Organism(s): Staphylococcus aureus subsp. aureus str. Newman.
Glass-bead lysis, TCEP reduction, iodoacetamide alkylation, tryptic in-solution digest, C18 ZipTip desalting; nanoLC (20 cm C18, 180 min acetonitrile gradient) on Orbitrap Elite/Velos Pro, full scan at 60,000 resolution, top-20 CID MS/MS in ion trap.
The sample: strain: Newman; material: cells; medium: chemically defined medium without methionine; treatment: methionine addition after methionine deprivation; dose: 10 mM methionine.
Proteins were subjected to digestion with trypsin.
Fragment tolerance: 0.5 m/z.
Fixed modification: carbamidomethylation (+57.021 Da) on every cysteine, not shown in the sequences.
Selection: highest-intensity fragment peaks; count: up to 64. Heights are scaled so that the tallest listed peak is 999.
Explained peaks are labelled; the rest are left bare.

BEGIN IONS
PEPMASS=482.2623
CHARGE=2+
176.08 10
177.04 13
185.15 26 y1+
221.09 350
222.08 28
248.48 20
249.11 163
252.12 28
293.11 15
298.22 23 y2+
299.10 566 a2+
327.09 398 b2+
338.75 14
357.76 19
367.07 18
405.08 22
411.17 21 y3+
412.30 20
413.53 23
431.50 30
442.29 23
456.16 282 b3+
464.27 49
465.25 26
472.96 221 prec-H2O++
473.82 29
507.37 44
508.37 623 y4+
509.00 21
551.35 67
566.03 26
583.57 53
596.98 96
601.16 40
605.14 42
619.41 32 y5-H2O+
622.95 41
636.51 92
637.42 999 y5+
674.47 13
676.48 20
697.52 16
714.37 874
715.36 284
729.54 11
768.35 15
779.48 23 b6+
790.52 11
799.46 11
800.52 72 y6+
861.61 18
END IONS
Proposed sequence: YYEPLIR[Label:13C(6)15N(4)] (99%)
PTMs: a heavy SILAC label on R7
Elemental formula: C40[13C]6H68N6[15N]4O12
Calculated monoisotopic mass: 962.5101 Da
Error: -0.0 ppm
Intensity explained: 55%
Bonds covered: 6 of 6
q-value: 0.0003
Source protein: Uncharacterized protein (NWMN_1398, A0A0H3KCU1)
Position in protein: 208-214
Protein's organism: Staphylococcus aureus
Order not shown by the fragments: none